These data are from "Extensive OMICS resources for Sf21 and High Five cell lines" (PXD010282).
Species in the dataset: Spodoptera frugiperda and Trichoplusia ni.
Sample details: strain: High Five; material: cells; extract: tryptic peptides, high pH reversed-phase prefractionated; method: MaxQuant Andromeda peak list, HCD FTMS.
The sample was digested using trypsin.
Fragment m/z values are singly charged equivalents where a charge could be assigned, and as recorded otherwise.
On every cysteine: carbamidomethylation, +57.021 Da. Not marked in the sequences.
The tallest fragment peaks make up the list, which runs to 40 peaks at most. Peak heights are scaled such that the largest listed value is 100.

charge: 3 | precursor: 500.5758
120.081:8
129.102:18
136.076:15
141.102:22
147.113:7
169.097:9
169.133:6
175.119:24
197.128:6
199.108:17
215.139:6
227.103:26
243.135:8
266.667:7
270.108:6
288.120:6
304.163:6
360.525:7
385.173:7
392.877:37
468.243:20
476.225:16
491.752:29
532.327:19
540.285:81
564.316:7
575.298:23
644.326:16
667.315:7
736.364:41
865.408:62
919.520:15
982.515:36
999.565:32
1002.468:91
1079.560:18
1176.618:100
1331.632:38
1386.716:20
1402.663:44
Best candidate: PASEIHEGDFLER (prob. 99%)
Modified residues: none; Precursor mass error: +0.2 ppm; Explained intensity: 39%; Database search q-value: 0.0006; Taxon: Trichoplusia ni; Measured neutral mass: 1498.706 Da
Peak assignments:
- immonium F, 120.081
- a2, 141.102
- b2, 169.097
- y1, 175.119
- ASE-H2O internal, 270.108
- ASE internal, 288.120
- y2, 304.163
- b4, 385.173
- y4, 564.316
- y6, 736.364
- y7, 865.408
- y8, 1002.468
- y11, 1331.632
- y12, 1402.663